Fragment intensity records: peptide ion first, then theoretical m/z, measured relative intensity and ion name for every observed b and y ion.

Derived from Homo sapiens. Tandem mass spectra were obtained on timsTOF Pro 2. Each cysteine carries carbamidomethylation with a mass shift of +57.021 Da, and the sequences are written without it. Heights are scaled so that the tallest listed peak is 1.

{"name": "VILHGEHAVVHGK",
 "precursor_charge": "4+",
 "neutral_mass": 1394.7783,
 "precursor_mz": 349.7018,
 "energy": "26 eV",
 "mz_values": [305.687, 326.244, 341.193, 440.262, 467.249, 535.778, 539.330, 610.367, 649.367, 747.426, 876.469, 933.490],
 "intensity_values": [0.515, 0.474, 0.665, 0.647, 0.578, 0.977, 1.000, 0.503, 0.272, 0.324, 0.179, 0.266],
 "annotation": ["y6++", "b3+", "y3+", "y4+", "y9++", "y10++", "y5+", "y6+", "b6+", "y7+", "y8+", "y9+"]}

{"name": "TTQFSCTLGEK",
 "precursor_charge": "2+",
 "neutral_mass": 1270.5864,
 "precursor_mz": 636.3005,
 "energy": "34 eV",
 "mz_values": [331.161, 446.261, 478.230, 547.309, 707.339, 794.371, 941.440, 1069.498],
 "intensity_values": [0.721, 0.418, 0.582, 0.647, 0.869, 0.369, 0.229, 1.000],
 "annotation": ["b3+", "y4+", "b4+", "y5+", "y6+", "y7+", "y8+", "y9+"]}

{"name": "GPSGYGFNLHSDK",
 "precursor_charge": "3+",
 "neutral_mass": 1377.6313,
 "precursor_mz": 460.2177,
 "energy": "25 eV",
 "mz_values": [262.140, 349.172, 357.182, 430.717, 459.227, 462.198, 486.231, 540.759, 569.270, 599.315, 612.786, 713.358, 780.331, 860.426, 917.448, 1080.511, 1137.532],
 "intensity_values": [0.450, 0.750, 0.855, 0.615, 0.490, 0.440, 0.630, 0.575, 0.845, 0.470, 1.000, 0.610, 0.210, 0.390, 0.700, 0.260, 0.285],
 "annotation": ["y2+", "y3+", "y6++", "y7++", "y8++", "b5+", "y4+", "y9++", "y10++", "y5+", "y11++", "y6+", "b8+", "y7+", "y8+", "y9+", "y10+"]}

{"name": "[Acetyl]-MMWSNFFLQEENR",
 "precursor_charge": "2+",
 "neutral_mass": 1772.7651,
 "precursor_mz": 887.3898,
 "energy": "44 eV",
 "mz_values": [491.178, 547.247, 578.210, 675.306, 788.390, 839.321, 935.458, 986.390, 1082.526, 1196.569, 1283.601],
 "intensity_values": [0.458, 0.268, 0.413, 0.380, 0.190, 1.000, 0.061, 0.246, 0.536, 0.212, 0.235],
 "annotation": ["b3+", "y4+", "b4+", "y5+", "y6+", "b6+", "y7+", "b7+", "y8+", "y9+", "y10+"]}

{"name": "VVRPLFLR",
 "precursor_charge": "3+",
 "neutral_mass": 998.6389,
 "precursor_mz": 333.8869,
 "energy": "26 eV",
 "mz_values": [288.203, 401.258, 435.271, 450.793, 548.355, 565.382, 645.408],
 "intensity_values": [0.514, 0.558, 0.425, 0.895, 0.514, 0.221, 1.000],
 "annotation": ["y2+", "y6++", "y3+", "y7++", "y4+", "b5+", "y5+"]}